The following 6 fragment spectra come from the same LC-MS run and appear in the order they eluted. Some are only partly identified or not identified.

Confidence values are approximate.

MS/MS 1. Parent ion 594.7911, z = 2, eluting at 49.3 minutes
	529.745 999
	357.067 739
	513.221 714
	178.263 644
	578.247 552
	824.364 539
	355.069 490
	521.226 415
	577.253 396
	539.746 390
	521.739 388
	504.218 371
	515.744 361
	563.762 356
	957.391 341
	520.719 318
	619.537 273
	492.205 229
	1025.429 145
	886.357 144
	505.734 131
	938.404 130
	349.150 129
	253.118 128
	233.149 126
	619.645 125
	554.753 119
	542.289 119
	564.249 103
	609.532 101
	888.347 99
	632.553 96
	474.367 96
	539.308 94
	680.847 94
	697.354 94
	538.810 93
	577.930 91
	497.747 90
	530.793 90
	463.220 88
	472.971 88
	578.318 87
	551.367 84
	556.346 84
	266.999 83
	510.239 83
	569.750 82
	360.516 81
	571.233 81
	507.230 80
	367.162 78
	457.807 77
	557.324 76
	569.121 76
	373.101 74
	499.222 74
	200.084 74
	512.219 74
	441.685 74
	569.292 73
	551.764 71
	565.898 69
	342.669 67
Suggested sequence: unidentified

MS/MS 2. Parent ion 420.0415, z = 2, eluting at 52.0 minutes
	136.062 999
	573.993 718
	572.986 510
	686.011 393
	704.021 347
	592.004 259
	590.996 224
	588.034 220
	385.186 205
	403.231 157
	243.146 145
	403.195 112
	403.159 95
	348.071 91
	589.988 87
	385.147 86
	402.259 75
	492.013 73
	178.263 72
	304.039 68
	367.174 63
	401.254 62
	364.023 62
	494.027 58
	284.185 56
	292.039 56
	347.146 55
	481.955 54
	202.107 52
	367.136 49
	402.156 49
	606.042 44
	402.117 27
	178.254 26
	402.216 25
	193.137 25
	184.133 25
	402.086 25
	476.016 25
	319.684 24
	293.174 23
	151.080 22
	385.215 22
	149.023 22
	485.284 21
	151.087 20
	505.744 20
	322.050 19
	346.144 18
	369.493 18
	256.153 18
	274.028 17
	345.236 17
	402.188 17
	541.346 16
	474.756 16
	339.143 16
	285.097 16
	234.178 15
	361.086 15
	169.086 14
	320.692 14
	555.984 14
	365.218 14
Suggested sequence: none found

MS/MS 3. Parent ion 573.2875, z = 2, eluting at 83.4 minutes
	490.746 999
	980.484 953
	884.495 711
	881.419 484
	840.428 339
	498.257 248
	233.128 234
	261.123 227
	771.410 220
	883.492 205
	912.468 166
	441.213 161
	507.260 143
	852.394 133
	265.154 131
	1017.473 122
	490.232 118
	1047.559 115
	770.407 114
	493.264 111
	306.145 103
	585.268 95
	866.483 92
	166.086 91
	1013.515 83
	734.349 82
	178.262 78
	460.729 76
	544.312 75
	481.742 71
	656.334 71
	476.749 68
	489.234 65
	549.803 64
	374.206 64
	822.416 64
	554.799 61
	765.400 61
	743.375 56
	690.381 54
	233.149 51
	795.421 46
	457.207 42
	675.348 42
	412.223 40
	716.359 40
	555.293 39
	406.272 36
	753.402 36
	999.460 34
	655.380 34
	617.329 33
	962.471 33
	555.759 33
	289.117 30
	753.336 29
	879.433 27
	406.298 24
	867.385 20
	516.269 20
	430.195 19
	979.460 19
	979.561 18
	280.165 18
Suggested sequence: DM[Oxidation]LLRATYF (45%); none of these (55%)
Interpreted peaks: [(166.086, "y1"), (374.206, "int. M[Oxidation]LL"), (430.195, "y3"), (481.742, "b8-18^2+"), (489.234, "b4"), (490.746, "b8^2+"), (507.260, "y8-17^2+"), (753.402, "y6-17"), (770.407, "y6"), (866.483, "y7-17"), (883.492, "y7"), (962.471, "b8-18"), (980.484, "b8"), (1013.515, "y8-17")]

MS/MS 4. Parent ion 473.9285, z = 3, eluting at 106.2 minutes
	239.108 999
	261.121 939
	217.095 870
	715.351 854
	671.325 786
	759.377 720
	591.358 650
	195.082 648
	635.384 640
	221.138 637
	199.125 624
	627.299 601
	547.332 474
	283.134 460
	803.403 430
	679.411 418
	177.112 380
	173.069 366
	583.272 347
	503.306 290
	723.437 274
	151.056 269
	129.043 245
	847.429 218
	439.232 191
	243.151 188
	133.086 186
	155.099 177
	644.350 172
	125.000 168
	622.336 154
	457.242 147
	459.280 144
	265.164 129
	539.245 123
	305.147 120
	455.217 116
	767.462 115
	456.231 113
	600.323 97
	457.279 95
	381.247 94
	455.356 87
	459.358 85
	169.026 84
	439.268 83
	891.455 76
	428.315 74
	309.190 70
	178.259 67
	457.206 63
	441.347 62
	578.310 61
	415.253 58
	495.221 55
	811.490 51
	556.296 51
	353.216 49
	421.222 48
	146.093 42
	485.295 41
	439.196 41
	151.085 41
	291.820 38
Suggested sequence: no peptide assigned

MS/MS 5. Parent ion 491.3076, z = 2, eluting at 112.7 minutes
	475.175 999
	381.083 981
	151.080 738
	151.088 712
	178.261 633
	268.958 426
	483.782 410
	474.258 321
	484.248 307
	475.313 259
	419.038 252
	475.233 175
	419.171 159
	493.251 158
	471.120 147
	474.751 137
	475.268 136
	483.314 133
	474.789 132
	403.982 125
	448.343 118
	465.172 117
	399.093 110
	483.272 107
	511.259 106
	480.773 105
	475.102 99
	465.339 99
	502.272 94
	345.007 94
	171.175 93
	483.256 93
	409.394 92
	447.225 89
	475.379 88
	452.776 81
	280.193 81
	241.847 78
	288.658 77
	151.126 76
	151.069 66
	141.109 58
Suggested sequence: unknown

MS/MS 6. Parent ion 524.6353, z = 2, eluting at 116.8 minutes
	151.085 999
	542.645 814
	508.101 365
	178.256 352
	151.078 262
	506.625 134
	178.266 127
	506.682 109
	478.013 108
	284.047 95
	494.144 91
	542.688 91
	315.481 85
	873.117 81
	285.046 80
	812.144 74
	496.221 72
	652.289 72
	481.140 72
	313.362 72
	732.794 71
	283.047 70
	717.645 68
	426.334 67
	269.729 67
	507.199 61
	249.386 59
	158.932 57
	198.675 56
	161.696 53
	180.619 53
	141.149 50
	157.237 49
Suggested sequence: no confident match

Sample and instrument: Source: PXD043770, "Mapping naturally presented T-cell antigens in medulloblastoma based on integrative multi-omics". Sample: Homo sapiens. Recorded for this sample: material: brain tumor tissue; clinical group: medulloblastoma; extract: HLA class I immunoprecipitation (W6/32). The analysis was done without digesting the sample with a protease. Setup: Orbitrap Fusion Lumos, CID.